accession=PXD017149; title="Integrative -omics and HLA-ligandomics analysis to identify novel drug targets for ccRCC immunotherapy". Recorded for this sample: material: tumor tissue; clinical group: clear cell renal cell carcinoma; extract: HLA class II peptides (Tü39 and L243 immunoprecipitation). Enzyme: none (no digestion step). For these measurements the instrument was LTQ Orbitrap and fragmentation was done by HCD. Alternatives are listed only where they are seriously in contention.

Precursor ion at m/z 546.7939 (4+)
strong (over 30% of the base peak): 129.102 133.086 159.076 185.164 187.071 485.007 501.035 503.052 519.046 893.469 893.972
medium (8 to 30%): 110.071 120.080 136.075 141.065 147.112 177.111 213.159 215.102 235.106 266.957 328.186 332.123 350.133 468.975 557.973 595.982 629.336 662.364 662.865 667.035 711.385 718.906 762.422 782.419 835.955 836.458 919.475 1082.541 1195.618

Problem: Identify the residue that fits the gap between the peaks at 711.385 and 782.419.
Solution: Peak-to-peak difference 71.034; matches alanine (A), residue mass 71.037.

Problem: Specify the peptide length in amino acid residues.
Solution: A total of 19 residues.

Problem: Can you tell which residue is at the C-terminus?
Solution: Lysine, symbol K.

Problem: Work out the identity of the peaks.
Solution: y1 +K (147.112); y6 (711.385); y7 +A (782.419); y8 +H (919.475); y9 +Y (1082.541); y10 +L (1195.618); y11^2 +K (662.364); y12^2 +L (718.906); y13^2 +S (762.422); y14^2 +F (835.955); y15^2 +D (893.469); y15^3 (595.982); b2 +DA (187.071); y1-18 (129.102); a2 (159.076); int. LVD (328.186); int. DFS-18 (332.123); int. DFS (350.133); immonium H (110.071); immonium F (120.080); immonium Y (136.075); y11^2 M+1 (662.865); y14^2 M+1 (836.458); y15^2 M+1 (893.972)

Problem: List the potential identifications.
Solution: DALVDFSLKLYHAFSAMKK, almost certain